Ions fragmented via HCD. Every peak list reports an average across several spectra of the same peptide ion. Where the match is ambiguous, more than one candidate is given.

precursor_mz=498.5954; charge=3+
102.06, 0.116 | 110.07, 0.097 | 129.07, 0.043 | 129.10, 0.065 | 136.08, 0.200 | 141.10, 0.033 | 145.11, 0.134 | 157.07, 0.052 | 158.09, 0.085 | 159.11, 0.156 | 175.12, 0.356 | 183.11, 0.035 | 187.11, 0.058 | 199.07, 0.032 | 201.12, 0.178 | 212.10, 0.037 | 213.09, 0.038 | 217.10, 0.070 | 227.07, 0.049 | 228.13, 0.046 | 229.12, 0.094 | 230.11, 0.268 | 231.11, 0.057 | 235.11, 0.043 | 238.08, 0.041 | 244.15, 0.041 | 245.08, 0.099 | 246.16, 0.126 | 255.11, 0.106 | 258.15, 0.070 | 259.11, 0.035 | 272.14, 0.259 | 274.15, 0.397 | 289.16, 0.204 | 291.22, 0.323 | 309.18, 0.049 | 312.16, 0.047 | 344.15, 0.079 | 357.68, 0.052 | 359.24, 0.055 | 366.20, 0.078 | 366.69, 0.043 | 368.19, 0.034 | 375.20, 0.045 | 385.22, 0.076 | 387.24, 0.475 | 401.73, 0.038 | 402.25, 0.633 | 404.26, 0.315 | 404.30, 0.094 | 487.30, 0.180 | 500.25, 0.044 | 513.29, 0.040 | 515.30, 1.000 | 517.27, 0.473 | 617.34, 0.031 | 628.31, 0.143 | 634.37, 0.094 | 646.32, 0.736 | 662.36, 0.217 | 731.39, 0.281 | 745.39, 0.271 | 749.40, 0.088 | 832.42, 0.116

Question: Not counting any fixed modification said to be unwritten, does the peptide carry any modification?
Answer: Yes, report an iTRAQ 4-plex tag on the N-terminus.

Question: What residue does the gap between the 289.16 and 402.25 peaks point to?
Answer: The step is 113.09; leucine or isoleucine (L/I) has residue mass 113.08 and matches it.

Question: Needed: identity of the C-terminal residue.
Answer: R = arginine.

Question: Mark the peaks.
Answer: 102.06 is immonium E; 145.11 is whole tag; 158.09 is y1-NH3; 159.11 is internal SV-CO; 175.12 is y1; 187.11 is internal SV; 201.12 is internal VE-CO; 217.10 is internal FS-H2O; 227.07 is internal ED-H2O; 228.13 is internal IN; 229.12 is internal VE; 235.11 is internal FS; 245.08 is internal ED; 246.16 is a1; 272.14 is y2-NH3; 274.15 is b1; 289.16 is y2; 344.15 is internal VED; 359.24 is a2; 385.22 is y3-NH3; 387.24 is b2; 402.25 is y3; 487.30 is a3; 500.25 is y4-NH3; 515.30 is b3; 517.27 is y4; 628.31 is y5-H2O; 634.37 is a4; 646.32 is y5; 662.36 is b4; 731.39 is b5-H2O; 745.39 is y6; 749.40 is b5; 832.42 is y7

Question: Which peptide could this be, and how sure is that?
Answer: {"[+144.1021]-ELQFSVEDINR": "99%"}

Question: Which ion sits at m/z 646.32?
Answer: Ion y5 is the peak at m/z 646.32: the last 5 residues (EDINR), charge 1+.

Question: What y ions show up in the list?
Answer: y1, y2, y3, y4, y5, y6 and y7.

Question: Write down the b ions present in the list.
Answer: b1, b2, b3, b4 and b5.